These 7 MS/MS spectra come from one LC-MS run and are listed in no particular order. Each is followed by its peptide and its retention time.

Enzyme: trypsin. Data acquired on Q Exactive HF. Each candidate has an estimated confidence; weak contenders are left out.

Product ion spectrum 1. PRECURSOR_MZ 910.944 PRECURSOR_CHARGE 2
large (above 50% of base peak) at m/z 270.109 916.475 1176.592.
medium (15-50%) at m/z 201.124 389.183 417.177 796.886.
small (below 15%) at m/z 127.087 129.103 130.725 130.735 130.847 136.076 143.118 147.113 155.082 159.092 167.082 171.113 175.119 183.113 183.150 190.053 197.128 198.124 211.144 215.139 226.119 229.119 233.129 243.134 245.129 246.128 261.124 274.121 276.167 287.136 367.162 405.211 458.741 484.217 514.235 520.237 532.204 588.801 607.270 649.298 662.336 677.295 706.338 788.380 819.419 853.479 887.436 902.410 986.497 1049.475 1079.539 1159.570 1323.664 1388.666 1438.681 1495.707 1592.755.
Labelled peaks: y1 +R 175.12 | y2 +T 276.17 | y3 +E 405.21 | y4 +D 520.24 | y5 +S 607.27 | y6 +V 706.34 | y7 +I 819.42 | y8 +P 916.48 | y8^2 458.74 | y9 +Y 1079.54 | y10 +P 1176.59 | y10^2 588.80 | y11 +F 1323.66 | y11^2 662.34 | y12 +D 1438.68 | y13 +G 1495.71 | y14 +P 1592.76 | y14^2 796.89 | b2 +DI 229.12 | y10-17 1159.57 | a2 201.12 | int PG-28 127.09 | int PG 155.08 | int IP-28 183.15 | int IP 211.14 | int PY-28 233.13 | int FP 245.13 | int PY 261.12 | int PGD 270.11 | int PGDF 417.18 | int PGDFPY 677.30 | imm(Y) 136.08
Leading candidate: DIPGDFPYPIVSDETR
Confidence in the match: 0.99
Could also be: none found
RT: 47.7 min

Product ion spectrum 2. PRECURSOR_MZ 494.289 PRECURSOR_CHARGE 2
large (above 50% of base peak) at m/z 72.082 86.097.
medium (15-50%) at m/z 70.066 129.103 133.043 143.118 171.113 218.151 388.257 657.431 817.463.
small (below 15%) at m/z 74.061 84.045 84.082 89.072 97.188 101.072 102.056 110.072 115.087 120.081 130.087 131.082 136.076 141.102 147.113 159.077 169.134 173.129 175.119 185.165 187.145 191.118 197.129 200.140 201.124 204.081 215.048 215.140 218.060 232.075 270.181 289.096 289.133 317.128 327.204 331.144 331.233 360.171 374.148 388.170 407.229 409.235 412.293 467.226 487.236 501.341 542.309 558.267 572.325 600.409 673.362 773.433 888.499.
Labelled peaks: y1 +K 147.11 | y2 +A 218.15 | y3 +I 331.23 | y4 +G 388.26 | y5 +I 501.34 | y6 +V 600.41 | y7 +G 657.43 | y8 +C(cam) 817.46 | y8^2 409.24 | y9 +A 888.50 | b2 +VA 171.11 | b3 +C(cam) 331.14 | b4 +G 388.17 | b5 +V 487.24 | y1-18 129.10 | y1-17 130.09 | y2-18 200.14 | y2-17 201.12 | a2 143.12 | a4 360.17 | int AC(cam)-28 204.08 | int C(cam)G 218.06 | int AC(cam) 232.08 | int GVI 270.18 | int AC(cam)G 289.10 | int C(cam)GV 317.13 | int GVIG 327.20 | imm(V) 72.08 | imm(K-17) 84.08 | imm(L/I) 86.10 | imm(C(cam)) 133.04
Leading candidate: VAC(cam)GVIGIAK
Confidence in the match: 0.99
Could also be: none found
RT: 24.8 min

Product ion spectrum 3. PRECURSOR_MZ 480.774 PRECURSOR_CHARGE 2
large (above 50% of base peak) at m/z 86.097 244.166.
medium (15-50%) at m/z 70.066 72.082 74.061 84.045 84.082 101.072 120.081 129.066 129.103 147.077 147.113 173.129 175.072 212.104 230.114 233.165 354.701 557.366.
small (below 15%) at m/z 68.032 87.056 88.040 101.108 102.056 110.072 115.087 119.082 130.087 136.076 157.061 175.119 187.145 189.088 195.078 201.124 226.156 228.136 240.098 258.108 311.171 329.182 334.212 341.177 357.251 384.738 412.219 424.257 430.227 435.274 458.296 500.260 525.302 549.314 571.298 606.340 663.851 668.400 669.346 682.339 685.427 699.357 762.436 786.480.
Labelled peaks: y1 +K 147.11 | y2 +P 244.17 | y3 +I 357.25 | y4 +T 458.30 | y5 +V 557.37 | y6 +Q 685.43 | y7 +T 786.48 | b2 +SS 175.07 | y1-18 129.10 | y1-17 130.09 | y2-18 226.16 | y6-17 668.40 | y6-18^2 334.21 | y7-18^2 384.74 | b2-18 157.06 | b3-18 258.11 | a2 147.08 | int VT-28 173.13 | int ST 189.09 | int VT 201.12 | int TQ-18 212.10 | int QV 228.14 | int TQ 230.11 | int TQV-18 311.17 | int TQV 329.18 | int TQVT 430.23 | imm(P) 70.07 | imm(V) 72.08 | imm(T) 74.06 | imm(Q-17) 84.05 | imm(K-17) 84.08 | imm(L/I) 86.10 | imm(Q) 101.07 | imm(K) 101.11
Leading candidate: SSTQVTIPK
Confidence in the match: 0.99
Could also be: none found
RT: 19.6 min

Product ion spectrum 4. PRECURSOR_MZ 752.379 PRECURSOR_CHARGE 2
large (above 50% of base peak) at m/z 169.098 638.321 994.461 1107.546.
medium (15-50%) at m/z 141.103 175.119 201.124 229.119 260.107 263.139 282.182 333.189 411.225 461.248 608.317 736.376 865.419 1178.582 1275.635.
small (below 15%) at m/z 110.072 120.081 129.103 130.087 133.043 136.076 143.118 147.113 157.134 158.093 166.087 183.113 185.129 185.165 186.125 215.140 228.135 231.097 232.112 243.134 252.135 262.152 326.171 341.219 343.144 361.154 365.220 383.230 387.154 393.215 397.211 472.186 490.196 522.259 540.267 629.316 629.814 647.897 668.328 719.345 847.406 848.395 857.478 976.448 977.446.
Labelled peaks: y1 +R 175.12 | y2 +S 262.15 | y3 +A 333.19 | y4 +Q 461.25 | y5 +F 608.32 | y6 +Q 736.38 | y7 +E 865.42 | y8 +E 994.46 | y9 +L 1107.55 | y10 +A 1178.58 | y11 +P 1275.64 | y11^2 638.32 | b2 +VE 229.12 | b3 +P 326.17 | b4 +A 397.21 | y1-17 158.09 | y6-17 719.35 | y7-18 847.41 | y7-17 848.40 | y8-18 976.45 | y11-18^2 629.32 | y11-17^2 629.81 | a2 201.12 | int PA-28 141.10 | int AL-28 157.13 | int PA 169.10 | int AL 185.13 | int LE-28 215.14 | int LE 243.13 | int PAL 282.18 | int EEQ 387.15 | int EPAL 411.23 | int PALEE 540.27 | int PALEEQ 668.33 | imm(F) 120.08 | y8-18 iso1 977.45
Leading candidate: VEPALEEQFQASR
Confidence in the match: 0.99
Could also be: none found
RT: 29.9 min

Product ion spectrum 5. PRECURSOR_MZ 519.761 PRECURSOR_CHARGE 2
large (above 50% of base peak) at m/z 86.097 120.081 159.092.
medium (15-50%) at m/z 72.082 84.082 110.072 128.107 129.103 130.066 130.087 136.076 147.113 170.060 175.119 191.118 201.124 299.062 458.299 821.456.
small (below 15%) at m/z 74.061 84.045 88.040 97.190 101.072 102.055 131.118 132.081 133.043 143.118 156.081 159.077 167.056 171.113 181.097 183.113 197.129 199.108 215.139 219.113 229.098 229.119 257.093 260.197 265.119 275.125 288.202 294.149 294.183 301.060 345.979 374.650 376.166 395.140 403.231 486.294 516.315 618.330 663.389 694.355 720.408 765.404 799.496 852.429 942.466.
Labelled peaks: y1 +K 147.11 | y2 +I 260.20 | y4 +PT 458.30 | y5 +C(cam) 618.33 | y6 +F 765.40 | y7 +S 852.43 | y1-18 129.10 | y1-17 130.09 | int SFC(cam) 395.14 | imm(T) 74.06 | imm(K-17) 84.08 | imm(L/I) 86.10 | imm(F) 120.08 | imm(C(cam)) 133.04 | imm(W) 159.09
Leading candidate: WSFC(cam)PTIK
Confidence in the match: 0.99
Could also be: none found
Likely interfering peptide: AFTGFIVER, 2+, precursor 520.29. Ions: y1 175.12 | b2 219.11 | y3 403.23 | y4 516.32 | y5 663.39 | y6 720.41 | y7 821.46
RT: 34.2 min

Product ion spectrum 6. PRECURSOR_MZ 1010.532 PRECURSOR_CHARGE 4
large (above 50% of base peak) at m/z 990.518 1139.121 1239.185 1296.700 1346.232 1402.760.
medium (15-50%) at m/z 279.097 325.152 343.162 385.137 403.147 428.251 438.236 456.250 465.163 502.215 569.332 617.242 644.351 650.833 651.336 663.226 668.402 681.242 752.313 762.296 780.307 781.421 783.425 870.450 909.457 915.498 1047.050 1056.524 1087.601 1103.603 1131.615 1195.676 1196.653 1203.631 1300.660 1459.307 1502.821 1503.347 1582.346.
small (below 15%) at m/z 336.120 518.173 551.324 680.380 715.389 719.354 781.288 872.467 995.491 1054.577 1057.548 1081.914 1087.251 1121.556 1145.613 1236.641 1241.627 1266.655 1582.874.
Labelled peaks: y7 781.42 | y8 +Q 909.46 | y9 +F 1056.52 | y11 +PF 1300.66 | y11^2 650.83 | y17^2 990.52 | y18^2 +I 1047.05 | y19^2 +L 1103.60 | y20^2 +A 1139.12 | y21^2 +I 1195.68 | y22^2 +S 1239.19 | y23^2 +D 1296.70 | y24^2 +V 1346.23 | y25^2 +L 1402.76 | y26^2 +I 1459.31 | y27^2 +S 1502.82 | y30^3 +PSA 1087.25 | b2 +YD 279.10 | b3 +G 336.12 | b4 +E 465.16 | b6 +TD 681.24 | b7 +V 780.31 | b6-18 663.23 | b7-18 762.30 | a7 752.31 | int PSAS 343.16 | int DGET 403.15 | int PSASI 456.25 | int PSASIL 569.33 | int PRPESI 680.38 | y11^2 iso1 651.34
Leading candidate: YDGETDVPSASILVDSIALIPRPESIPFFQGANNLHR
Confidence in the match: 0.99
Could also be: none found
RT: 62.9 min

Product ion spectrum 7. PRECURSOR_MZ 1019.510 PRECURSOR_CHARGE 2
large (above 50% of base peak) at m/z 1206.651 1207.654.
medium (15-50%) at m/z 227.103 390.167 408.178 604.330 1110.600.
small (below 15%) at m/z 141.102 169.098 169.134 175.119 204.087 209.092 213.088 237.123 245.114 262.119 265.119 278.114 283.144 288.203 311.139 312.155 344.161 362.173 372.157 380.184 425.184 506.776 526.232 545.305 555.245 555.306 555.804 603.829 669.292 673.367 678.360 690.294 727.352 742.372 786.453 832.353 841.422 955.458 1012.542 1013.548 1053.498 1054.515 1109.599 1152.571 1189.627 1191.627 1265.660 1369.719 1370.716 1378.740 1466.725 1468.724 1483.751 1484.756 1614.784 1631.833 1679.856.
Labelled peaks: y1 +R 175.12 | y2 +L 288.20 | y4 +QE 545.31 | y5 +Q 673.37 | y6 +L 786.45 | y8 +PE 1012.54 | y8^2 506.78 | y9 +P 1109.60 | y9^2 555.31 | y10 +P 1206.65 | y10^2 603.83 | y11 +Y 1369.72 | y12 +N 1483.75 | y12^2 742.37 | b2 +(ac)-TT 245.11 | b3 +Y 408.18 | b4 +F 555.25 | b5 +N 669.29 | b6 +Y 832.35 | y10-17 1189.63 | y12-17 1466.73 | b2-18 227.10 | b3-18 390.17 | a3 380.18 | int TY-28 237.12 | int FN 262.12 | int TY 265.12 | int NY 278.11 | int YF-28 283.14 | int YF 311.14 | int YFN 425.18 | int TYFN 526.23 | y8 iso1 1013.55 | y12 iso1 1484.76
Leading candidate: (ac)-TTYFNYPPPELQQELR
Confidence in the match: 0.99
Could also be: none found
Likely interfering peptide: HIADLAGYPDVLLPVPAFNVINGGSHAGNK, 3+, precursor 1019.54. Ions: b7 678.36 | y8 727.35 | b8 841.42 | b10 1053.50 | b11 1152.57 | b12 1265.66 | b13 1378.74
RT: 52.4 min